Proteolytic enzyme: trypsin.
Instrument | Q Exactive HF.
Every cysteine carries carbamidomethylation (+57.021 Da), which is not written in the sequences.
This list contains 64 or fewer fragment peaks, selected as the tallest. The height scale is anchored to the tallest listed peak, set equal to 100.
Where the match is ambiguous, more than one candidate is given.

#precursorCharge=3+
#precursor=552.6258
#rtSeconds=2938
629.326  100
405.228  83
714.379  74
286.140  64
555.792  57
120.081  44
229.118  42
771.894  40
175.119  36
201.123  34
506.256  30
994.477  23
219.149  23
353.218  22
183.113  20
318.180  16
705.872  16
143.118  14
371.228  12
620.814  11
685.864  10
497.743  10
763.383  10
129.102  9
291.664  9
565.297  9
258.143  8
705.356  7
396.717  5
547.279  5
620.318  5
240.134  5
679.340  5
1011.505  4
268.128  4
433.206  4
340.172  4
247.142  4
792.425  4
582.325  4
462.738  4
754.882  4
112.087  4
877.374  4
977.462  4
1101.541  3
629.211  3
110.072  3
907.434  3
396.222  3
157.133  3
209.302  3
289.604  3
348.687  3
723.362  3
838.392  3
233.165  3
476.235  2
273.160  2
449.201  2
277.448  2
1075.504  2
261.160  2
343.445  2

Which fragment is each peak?
- 175.119: y1
- 582.325: y5
- 291.664: y5(2+)
- 348.687: y6(2+)
- 405.228: y7(2+)
- 462.738: y8(2+)
- 1011.505: y9
- 506.256: y9(2+)
- 555.792: y10(2+)
- 629.326: y11(2+)
- 685.864: y12(2+)
- 714.379: y13(2+)
- 771.894: y14(2+)
- 229.118: b2
- 286.140: b3
- 565.297: y5-NH3
- 679.340: y6-NH3
- 340.172: y6-NH3(2+)
- 792.425: y7-NH3
- 396.717: y7-NH3(2+)
- 994.477: y9-NH3
- 497.743: y9-NH3(2+)
- 547.279: y10-NH3(2+)
- 620.318: y11-H2O(2+)
- 620.814: y11-NH3(2+)
- 705.872: y13-NH3(2+)
- 763.383: y14-NH3(2+)
- 268.128: b3-H2O
- 201.123: a2
- 258.143: a3
- 219.149: int FV-CO
- 233.165: int LF-CO
- 247.142: int FV
- 261.160: int LF
- 318.180: int GLF
- 433.206: int DGLF
- 449.201: int FVSD
- 110.072: imm(H)
- 112.087: imm(R-NH3)
- 120.081: imm(F)

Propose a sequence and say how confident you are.
LDGLFVSDLNGGHRR [high, 99%]

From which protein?
Low-density lipoprotein receptor-related protein 2 (LRP2, P98164), residues 3291 to 3305.

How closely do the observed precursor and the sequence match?
Computed m/z 552.6253, giving +1.0 ppm error.

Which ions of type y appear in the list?
y1, y5, y6, y7, y8, y9, y10, y11, y12, y13 and y14.

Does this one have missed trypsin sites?
1, after R14.